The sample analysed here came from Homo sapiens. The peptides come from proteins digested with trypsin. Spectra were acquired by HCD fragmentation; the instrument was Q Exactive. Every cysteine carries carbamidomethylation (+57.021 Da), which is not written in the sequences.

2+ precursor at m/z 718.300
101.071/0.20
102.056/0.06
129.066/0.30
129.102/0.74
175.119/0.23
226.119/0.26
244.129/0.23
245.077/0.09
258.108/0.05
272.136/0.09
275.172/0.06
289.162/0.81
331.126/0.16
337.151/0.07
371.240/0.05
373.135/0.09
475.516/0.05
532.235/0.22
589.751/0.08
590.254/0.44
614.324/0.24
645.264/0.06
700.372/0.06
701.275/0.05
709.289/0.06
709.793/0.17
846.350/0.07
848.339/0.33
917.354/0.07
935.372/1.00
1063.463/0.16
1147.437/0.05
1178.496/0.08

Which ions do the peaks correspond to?
935.37: y8 | 289.16: y2 | 590.25: y5 | 848.34: y7 | 129.07: b2 | 175.12: y1 | 244.13: internal DK | 532.24: y9^2 | 101.07: a2 | 709.79: p-NH3^2 | 1063.46: y9 | 245.08: internal ED | 373.14: b4 | 272.14: y2-NH3 | 1178.50: y10 | 589.75: y10^2 | 917.35: y8-H2O | 846.35: b8 | 709.29: p-H2O^2 | 645.26: y11-H2O^2 | 102.06: imm(E) | 1147.44: b11 | 258.11: b3

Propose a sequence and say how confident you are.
{"GAEDKSEEGEDNR": "99%"}

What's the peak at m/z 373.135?
That peak, m/z 373.135, is b4: the first 4 residues (GAED), charge 1+.

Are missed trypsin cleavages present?
Total missed: 1 (after K5).